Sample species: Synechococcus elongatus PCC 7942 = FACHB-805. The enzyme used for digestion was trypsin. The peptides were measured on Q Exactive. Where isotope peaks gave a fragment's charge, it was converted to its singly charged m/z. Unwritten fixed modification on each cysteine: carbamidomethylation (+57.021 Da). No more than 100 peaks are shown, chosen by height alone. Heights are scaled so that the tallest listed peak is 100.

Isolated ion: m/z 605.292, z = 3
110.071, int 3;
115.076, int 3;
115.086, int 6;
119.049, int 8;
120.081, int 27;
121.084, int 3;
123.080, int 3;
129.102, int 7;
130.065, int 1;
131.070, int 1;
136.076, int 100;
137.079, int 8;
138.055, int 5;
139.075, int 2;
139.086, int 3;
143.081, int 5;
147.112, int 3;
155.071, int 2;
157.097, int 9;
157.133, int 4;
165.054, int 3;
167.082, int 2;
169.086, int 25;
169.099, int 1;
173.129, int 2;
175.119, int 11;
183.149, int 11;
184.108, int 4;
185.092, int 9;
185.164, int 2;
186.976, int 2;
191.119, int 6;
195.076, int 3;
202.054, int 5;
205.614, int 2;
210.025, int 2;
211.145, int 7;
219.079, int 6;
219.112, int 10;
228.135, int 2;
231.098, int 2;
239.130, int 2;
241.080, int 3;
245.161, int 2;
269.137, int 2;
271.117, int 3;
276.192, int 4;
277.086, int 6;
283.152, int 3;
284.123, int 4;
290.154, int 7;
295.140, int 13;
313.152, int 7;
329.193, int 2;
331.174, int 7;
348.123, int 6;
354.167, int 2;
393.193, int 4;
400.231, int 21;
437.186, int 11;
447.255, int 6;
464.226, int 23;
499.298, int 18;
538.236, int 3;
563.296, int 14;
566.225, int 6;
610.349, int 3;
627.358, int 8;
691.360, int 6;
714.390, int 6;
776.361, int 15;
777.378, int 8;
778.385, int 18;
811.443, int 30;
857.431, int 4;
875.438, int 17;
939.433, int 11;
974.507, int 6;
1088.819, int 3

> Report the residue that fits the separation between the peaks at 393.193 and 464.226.
The step is 71.033; alanine (A) has residue mass 71.037 and matches it.

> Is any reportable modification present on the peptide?
Yes. Modification list: oxidation on M4 and oxidation on M15.

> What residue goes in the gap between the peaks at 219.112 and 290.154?
They sit 71.042 apart, and that matches alanine (A) (residue mass 71.037).

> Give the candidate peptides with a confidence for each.
- FAAM[Oxidation]EPIYPSQVAAM[Oxidation]R: 99%

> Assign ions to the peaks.
115.086: int(AA-CO)
120.081: imm. F
121.084: imm. F 13C
136.076: imm. Y
137.079: imm. Y 13C
143.081: int(AA)
157.097: int(PS-CO)
167.082: int(PS-H2O)
175.119: y1
183.149: int(PI-CO)
185.092: int(PS)
191.119: a2
211.145: int(PI)
219.079: int(AM[Oxidation])
219.112: b2
228.135: int(QV)
277.086: int(M[Oxidation]E)
290.154: b3
295.140: int(PSQ-H2O)
313.152: int(PSQ)
329.193: y3-CH4SO
348.123: int(AM[Oxidation]E)
393.193: y3
400.231: y4-CH4SO
437.186: b4
464.226: y4
499.298: y5-CH4SO
538.236: a5
563.296: y5
566.225: b5
627.358: y6-CH4SO
691.360: y6
714.390: y7-CH4SO
776.361: b7
778.385: y7
811.443: y8-CH4SO
857.431: y8-H2O
875.438: y8
939.433: b8
974.507: y9-CH4SO